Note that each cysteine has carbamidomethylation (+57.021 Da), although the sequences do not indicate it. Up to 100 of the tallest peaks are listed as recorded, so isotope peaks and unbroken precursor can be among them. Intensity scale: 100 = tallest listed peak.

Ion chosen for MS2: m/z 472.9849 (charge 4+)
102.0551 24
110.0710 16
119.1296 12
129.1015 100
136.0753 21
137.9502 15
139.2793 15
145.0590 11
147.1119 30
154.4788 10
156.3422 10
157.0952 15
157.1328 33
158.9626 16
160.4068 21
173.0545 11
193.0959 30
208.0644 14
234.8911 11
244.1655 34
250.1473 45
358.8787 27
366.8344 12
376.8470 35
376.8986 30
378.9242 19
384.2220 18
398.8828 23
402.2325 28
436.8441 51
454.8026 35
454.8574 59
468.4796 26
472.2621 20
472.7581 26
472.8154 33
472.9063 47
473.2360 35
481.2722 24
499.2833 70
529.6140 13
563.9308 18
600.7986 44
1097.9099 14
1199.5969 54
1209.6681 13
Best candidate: KKCASM[Oxidation]VHLSQACQPK [tentative, 60%]; else something else [tentative, 40%]
Measured neutral mass: 1887.910 Da
Marked peaks: 147.11 y1; 244.17 y2; 129.10 b2(2+); 468.48 prec-18(4+); 110.07 Imm-H

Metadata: Species of origin: Homo sapiens. The protease used was trypsin. The mass spectrometer used for acquisition was Q Exactive. These are deconvoluted peaks, so an ion of higher charge, the precursor included, can appear at its 1+ m/z.